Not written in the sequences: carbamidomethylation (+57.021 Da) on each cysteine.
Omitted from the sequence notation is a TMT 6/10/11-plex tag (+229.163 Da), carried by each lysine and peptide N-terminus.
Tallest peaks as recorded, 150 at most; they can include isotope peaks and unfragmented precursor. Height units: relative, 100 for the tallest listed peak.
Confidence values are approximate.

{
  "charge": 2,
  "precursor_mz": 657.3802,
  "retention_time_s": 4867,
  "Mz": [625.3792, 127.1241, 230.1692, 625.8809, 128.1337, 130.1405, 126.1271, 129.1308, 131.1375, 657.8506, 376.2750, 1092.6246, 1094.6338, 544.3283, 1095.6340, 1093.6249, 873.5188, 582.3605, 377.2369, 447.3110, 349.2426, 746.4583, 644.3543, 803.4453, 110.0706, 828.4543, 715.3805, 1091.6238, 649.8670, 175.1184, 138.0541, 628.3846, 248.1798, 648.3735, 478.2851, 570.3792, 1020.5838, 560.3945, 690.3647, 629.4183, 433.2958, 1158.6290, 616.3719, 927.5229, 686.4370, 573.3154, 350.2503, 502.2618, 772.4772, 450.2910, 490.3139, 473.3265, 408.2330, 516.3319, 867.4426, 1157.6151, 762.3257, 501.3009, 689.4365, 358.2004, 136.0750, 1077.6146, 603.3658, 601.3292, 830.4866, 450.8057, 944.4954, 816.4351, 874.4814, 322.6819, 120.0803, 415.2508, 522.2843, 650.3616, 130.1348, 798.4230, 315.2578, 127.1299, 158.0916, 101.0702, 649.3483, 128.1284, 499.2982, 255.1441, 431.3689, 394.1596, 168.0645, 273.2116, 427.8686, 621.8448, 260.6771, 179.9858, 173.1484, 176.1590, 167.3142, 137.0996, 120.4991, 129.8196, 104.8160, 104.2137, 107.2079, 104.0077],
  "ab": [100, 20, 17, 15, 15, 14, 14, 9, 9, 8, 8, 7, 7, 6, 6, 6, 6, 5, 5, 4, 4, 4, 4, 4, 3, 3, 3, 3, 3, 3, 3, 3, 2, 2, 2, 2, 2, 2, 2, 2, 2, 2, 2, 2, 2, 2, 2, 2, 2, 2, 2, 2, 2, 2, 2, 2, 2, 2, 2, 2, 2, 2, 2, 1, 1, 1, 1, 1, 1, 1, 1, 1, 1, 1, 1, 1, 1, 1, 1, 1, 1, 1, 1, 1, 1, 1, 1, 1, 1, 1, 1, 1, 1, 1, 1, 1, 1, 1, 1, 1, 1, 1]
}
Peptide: FTM[Oxidation]ELAK
Probability: 0.90
Modified residues: oxidation on M3; Theoretical neutral mass: 1312.7467 Da; Precursor error: -0.6 ppm; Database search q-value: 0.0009; Organism: Felis catus; Order not shown by the fragments: none
Labelled peaks:
| m/z | ion |
|---|---|
| 120.08 | immonium F |
| 126.13 | reporter ion |
| 127.12 | reporter ion |
| 127.13 | reporter ion |
| 128.13 | reporter ion |
| 128.13 | reporter ion |
| 129.13 | reporter ion |
| 130.13 | reporter ion |
| 130.14 | reporter ion |
| 131.14 | reporter ion |
| 230.17 | intact tag |
| 349.24 | a1 |
| 376.28 | y1 |
| 377.24 | b1 |
| 447.31 | y2 |
| 450.29 | a2 |
| 478.29 | b2 |
| 560.39 | y3 |
| 625.38 | precursor-CH4SO++ |
| 625.88 | precursor-CH4SO++ isotope |
| 648.37 | precursor-H2O++ |
| 689.44 | y4 |
| 690.36 | b4-CH4SO |
| 772.48 | y5-CH4SO |
| 803.45 | b5-CH4SO |
| 867.44 | b5 |
| 873.52 | y6-CH4SO |
| 874.48 | b6-CH4SO |

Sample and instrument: Sample from Felis catus. Enzyme: trypsin. The experiment used Orbitrap Fusion Lumos as its mass spectrometer.